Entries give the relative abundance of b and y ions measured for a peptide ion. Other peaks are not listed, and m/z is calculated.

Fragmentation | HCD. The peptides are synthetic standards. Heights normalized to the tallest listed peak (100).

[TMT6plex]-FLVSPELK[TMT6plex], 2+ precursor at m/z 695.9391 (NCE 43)
1. [376.2757,59] y1
2. [377.2386,100] b1
3. [489.3598,33] y2
4. [490.3227,79] b2
5. [589.3911,41] b3
6. [618.4024,7] y3
7. [676.4232,29] b4
8. [715.4551,56] y4
9. [802.4872,34] y5
10. [901.5556,12] y6
11. [902.5185,11] b6
12. [1014.6396,5] y7
13. [1015.6025,4] b7

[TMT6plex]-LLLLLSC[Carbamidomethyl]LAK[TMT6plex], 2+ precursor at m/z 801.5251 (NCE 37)
1. [343.2543,100] b1
2. [376.2757,53] y1
3. [447.3128,31] y2
4. [456.3383,97] b2
5. [560.3969,18] y3
6. [569.4224,100] b3
7. [682.5065,83] b4
8. [720.4276,25] y4
9. [795.5905,35] b5
10. [807.4596,82] y5
11. [882.6226,11] b6
12. [920.5436,74] y6
13. [1033.6277,64] y7
14. [1042.6532,15] b7
15. [1146.7118,29] y8
16. [1259.7959,34] y9

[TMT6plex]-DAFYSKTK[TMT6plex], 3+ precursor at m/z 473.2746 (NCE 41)
1. [303.2128,2] y3(2+)
2. [345.1971,32] b1
3. [346.7289,1] y4(2+)
4. [376.2757,59] y1
5. [416.2343,82] b2
6. [477.3234,100] y2
7. [521.7740,1] b7(2+)
8. [537.3133,1] y7(2+)
9. [563.3027,92] b3
10. [605.4184,13] y3
11. [692.4504,15] y4
12. [726.3660,18] b4
13. [813.3980,5] b5
14. [855.5137,2] y5